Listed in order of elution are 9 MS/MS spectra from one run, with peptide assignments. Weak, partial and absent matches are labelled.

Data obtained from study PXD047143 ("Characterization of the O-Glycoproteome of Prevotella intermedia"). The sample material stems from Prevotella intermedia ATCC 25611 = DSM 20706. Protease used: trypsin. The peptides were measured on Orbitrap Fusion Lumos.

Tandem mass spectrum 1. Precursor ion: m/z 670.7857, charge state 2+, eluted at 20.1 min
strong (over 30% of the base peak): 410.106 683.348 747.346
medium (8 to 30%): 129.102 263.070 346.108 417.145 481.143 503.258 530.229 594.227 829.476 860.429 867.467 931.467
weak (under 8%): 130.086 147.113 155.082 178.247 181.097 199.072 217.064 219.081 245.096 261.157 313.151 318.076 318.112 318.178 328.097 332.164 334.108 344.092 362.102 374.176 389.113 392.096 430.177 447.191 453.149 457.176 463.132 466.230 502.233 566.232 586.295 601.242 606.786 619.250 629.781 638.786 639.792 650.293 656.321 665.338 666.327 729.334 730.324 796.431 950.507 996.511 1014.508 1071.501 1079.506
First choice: MDM(+31.99)ALPM(+15.99)GQGNK
How sure: 75%
Runners-up: M(+31.99)DMALPM(+15.99)GQGNK, 15%
Measured neutral mass: 1339.557 Da
Fragment annotation (best match): y1 147.113; y2 261.157; y3 318.178; y5 503.258; y6 650.293; y7 747.346; y7(2+) 374.176; y8 860.429; y9 931.467; b3 410.106; b4 481.143; b5 594.227; y1-18 129.102; y1-17 130.086; y6-64 586.295; y7-64 683.348; y7-17 730.324; y8-64 796.431; y9-64 867.467; b3-18 392.096; b4-18 463.132; a2 219.081; a4 453.149; a5 566.232; parent-64(2+) 638.786; int. PM(+15.99) 245.096; int. PM(+15.99)GQ 430.177; int. PM(+15.99)GQGN 601.242

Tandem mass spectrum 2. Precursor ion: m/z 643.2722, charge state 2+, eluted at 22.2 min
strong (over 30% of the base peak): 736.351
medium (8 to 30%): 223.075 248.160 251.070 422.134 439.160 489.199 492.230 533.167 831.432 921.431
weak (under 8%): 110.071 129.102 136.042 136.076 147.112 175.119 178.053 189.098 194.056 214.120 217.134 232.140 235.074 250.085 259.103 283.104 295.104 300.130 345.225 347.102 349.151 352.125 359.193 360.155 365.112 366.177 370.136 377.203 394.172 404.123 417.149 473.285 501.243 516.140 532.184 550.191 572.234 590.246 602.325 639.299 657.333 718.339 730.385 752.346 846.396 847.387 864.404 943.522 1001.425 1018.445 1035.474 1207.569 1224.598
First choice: M(+31.99)SNGQPFDETK
How sure: 85%
Elemental formula: C52H80N14O22S
Intensity explained: 71%
Backbone bonds with an ion: 9 of 10
Measured neutral mass: 1284.530 Da
Residues whose order the peaks leave open: M1-S2
Fragment annotation: y1 147.112; y2 248.160; y3 377.203; y4 492.230; y5 639.299; y6 736.351; y7 864.404; y8 921.431; y9 1035.474; b2 251.070; b3 365.112; b4 422.134; b5 550.191; y1-18 129.102; y3-18 359.193; y6-18 718.339; y7-18 846.396; y7-17 847.387; y9-17 1018.445; b3-18 347.102; b4-18 404.123; b5-18 532.184; b5-17 533.167; a1 136.042; a2 223.075; int. SNG 259.103; int. NGQ 300.130; int. PFD 360.155; int. PFDE 489.199; int. PFDET 590.246

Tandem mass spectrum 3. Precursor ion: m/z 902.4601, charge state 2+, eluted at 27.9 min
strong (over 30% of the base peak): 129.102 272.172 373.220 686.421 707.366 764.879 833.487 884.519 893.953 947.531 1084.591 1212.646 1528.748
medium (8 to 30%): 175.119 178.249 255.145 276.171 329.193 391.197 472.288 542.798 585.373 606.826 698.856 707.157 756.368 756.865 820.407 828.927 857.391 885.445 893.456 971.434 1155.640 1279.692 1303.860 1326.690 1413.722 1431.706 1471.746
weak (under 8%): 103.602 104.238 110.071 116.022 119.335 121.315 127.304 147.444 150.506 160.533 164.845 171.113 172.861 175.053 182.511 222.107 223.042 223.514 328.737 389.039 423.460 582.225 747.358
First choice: FKN(+0.98)SNGAHNFTIVTPR
How sure: 99%
Elemental formula: C80H122N24O24
Intensity explained: 74%
Backbone bonds with an ion: 15 of 15
Measured neutral mass: 1802.906 Da
Residues whose order the peaks leave open: none
Fragment annotation: y1 175.119; y2 272.172; y3 373.220; y4 472.288; y5 585.373; y6 686.421; y7 833.487; y8 947.531; y9 1084.591; y9(2+) 542.798; y10 1155.640; y11 1212.646; y11(2+) 606.826; y12 1326.690; y13 1413.722; y13(2+) 707.366; y14 1528.748; y14(2+) 764.879; y15(2+) 828.927; b2 276.171; b3 391.197; b8 857.391; b9 971.434; b13 1431.706; y2-17 255.145; y13-17(2+) 698.856; y14-17(2+) 756.368; y15-17(2+) 820.407; parent-18(2+) 893.456; parent-17(2+) 893.953; imm. H 110.071; y14-17(2+) M+1 756.865

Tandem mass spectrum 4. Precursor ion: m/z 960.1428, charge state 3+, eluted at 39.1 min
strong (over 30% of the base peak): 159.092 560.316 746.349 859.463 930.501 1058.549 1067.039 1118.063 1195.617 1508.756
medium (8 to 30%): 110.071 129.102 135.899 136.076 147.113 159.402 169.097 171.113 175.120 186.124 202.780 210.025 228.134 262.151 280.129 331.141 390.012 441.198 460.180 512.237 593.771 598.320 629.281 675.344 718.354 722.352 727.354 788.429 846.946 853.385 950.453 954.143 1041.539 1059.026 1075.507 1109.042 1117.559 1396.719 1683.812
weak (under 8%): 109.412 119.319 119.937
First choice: SGWEK(+57.02)TPDLDAINAQHQAALDALNSR
How sure: 75%
Measured neutral mass: 2877.407 Da
Fragment annotation: y1 175.120; y2 262.151; y5 560.316; y6 675.344; y7 788.429; y8 859.463; y9 930.501; y10 1058.549; y11 1195.617; y11(2+) 598.320; y14 1508.756; y16(2+) 846.946; y20(2+) 1067.039; y21(2+) 1117.559; b3 331.141; b4 460.180; b6 746.349; b10(2+) 593.771; b15 1683.812; y10-17 1041.539; y21-17(2+) 1109.042; a6 718.354; parent-18(3+) 954.143; int. IN 228.134; int. PDLD 441.198; int. PDLDA 512.237; imm. H 110.071; imm. W 159.092; y21(2+) M+1 1118.063

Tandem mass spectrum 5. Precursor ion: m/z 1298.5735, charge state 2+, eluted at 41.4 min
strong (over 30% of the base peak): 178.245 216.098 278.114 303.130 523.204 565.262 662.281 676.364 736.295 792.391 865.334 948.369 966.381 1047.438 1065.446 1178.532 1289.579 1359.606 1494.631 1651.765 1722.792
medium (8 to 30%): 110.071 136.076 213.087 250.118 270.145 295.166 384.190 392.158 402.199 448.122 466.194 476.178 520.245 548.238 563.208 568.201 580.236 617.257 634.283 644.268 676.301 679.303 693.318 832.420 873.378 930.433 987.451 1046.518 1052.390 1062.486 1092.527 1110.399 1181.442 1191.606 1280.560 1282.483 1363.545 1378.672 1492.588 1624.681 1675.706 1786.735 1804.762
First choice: VSTNYNIESNDPAEDDHAETVLY
How sure: 90%
Elemental formula: C110H162N28O45
Intensity explained: 32%
Backbone bonds with an ion: 9 of 22
Measured neutral mass: 2595.132 Da
Residues whose order the peaks leave open: V1-N4, S9-D11, P12-E14, H17-V21, L22-Y23
Fragment annotation: y2 295.166; y7 832.420; y9 1062.486; y12 1359.606; y15 1675.706; y16 1804.762; b4 402.199; b5 565.262; b6 679.303; b7 792.391; y16-18 1786.735; b3-18 270.145; b4-18 384.190; b5-17 548.238; b6-17 662.281; parent-18(2+) 1289.579; int. STN 303.130; int. NYN 392.158; int. STNY 466.194; imm. H 110.071; imm. Y 136.076

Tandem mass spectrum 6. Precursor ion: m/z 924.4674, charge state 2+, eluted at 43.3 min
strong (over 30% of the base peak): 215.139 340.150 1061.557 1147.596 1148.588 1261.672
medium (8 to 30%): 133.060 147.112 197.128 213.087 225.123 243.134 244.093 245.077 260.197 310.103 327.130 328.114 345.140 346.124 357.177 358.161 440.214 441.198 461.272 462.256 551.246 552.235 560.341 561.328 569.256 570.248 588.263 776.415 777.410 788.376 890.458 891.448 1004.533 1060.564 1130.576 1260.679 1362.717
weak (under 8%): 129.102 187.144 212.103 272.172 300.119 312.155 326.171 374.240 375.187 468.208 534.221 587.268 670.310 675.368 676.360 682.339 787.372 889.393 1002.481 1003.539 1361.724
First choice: ELDQTISGLN(+0.98)TDVSNLK
How sure: 45%
Runners-up: ELDQTISGLNTDVSNLK at M+1, 35%
Measured neutral mass: 1846.920 Da
Fragment annotation (best match): y1 147.112; y2 260.197; y3 374.240; y4 461.272; y5 560.341; y6 675.368; y7 776.415; y8 891.448; y9 1004.533; y10 1061.557; y11 1148.588; y12 1261.672; y13 1362.717; b2 243.134; b3 358.161; b5 587.268; y1-18 129.102; y11-18 1130.576; b2-18 225.123; b3-18 340.150; b4-18 468.208; b5-18 569.256; b6-18 682.339; a2 215.139; int. DQ 244.093; int. DQT-18 327.130; int. DQT 345.140; int. LDQ 357.177

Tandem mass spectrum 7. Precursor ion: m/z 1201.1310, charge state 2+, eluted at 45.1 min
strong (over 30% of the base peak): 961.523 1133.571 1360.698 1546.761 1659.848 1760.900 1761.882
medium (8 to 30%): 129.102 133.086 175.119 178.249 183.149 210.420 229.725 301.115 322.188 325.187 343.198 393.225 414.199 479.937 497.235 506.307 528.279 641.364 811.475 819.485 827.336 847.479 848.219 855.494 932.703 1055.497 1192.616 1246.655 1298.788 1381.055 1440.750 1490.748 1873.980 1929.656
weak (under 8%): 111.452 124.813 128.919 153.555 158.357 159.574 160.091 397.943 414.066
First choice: KVN(+0.98)GQLTLGENIGDNGGLNIAFR
How sure: 95%
Elemental formula: C103H169N31O35
Intensity explained: 67%
Backbone bonds with an ion: 14 of 22
Measured neutral mass: 2400.247 Da
Residues whose order the peaks leave open: K1-N3, G4-Q5, G9-E10, G13-D14, G16-N19
Fragment annotation: y1 175.119; y2 322.188; y3 393.225; y4 506.307; y8 847.479; y9 961.523; y11 1133.571; y12 1246.655; y13 1360.698; y15 1546.761; y16 1659.848; y17 1760.900; y18 1873.980; b3 343.198; b5 528.279; b6 641.364; b8 855.494; b3-18 325.187; parent-17(2+) 1192.616; int. N(+0.98)GQ 301.115; int. N(+0.98)GQL 414.199

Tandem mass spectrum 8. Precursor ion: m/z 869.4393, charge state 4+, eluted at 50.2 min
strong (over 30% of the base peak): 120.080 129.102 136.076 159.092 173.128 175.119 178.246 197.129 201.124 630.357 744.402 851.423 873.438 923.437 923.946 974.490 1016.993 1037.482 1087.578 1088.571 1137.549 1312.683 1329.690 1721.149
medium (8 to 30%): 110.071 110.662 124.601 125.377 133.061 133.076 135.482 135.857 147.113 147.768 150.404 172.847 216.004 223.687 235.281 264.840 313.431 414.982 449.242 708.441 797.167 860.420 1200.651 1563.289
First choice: VTVGEVEHPMTEAHSIQWIELITENNEVLR at M+1
How sure: 90%
Elemental formula: C152H241N41O50S
Intensity explained: 46%
Backbone bonds with an ion: 11 of 29
Measured neutral mass: 3473.728 Da (M+1 peak)
Residues whose order the peaks leave open: V1-T2, V3-H8, P9-Q17, W18-I19, N26-L29
Fragment annotation: y1 175.119; y5 630.357; y6 744.402; y7 873.438; y8 974.490; y9 1087.578; y10 1200.651; y11 1329.690; b2 201.124; b8 851.423; b17(2+) 923.437; b20(2+) 1137.549; y11-17 1312.683; a2 173.128; imm. H 110.071; imm. W 159.092; b17(2+) M+1 923.946

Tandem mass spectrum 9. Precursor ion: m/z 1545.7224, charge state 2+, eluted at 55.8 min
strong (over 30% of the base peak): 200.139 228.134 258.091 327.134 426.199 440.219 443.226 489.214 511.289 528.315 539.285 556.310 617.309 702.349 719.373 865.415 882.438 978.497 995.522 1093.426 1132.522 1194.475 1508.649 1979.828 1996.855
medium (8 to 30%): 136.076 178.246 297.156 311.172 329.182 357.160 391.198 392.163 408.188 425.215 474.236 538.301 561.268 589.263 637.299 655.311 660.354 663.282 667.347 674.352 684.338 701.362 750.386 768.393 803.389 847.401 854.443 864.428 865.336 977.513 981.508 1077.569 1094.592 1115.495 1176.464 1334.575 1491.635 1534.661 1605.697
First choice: NLSAGIYYLVPMYAAESDGGNTWKPC(+57.02)VN
How sure: 99%
Elemental formula: C138H204N34O43S2
Intensity explained: 73%
Backbone bonds with an ion: 15 of 27
Measured neutral mass: 3089.430 Da
Residues whose order the peaks leave open: N1-L2, S3-G5, P11-Y13, A15-E16, S17-D18, G19-T22, C26-N28
Fragment annotation: y3 392.163; y4 489.214; y5 617.309; y6 803.389; y10 1132.522; y12 1334.575; y14 1534.661; y15 1605.697; y18 1996.855; b2 228.134; b5 443.226; b6 556.310; b7 719.373; b8 882.438; b9 995.522; b10 1094.592; y10-17 1115.495; y18-17 1979.828; b3-18 297.156; b5-18 425.215; b5-17 426.199; b6-18 538.301; b6-17 539.285; b7-18 701.362; b7-17 702.349; b8-18 864.428; b8-17 865.415; b9-18 977.513; b9-17 978.497; b10-17 1077.569; a2 200.139; a6 528.315; a8 854.443; int. PC(+57.02) 258.091; int. YY 327.134; int. LSAG 329.182; int. PC(+57.02)V 357.160; int. IYY 440.219; int. PMYAAE 663.282; imm. Y 136.076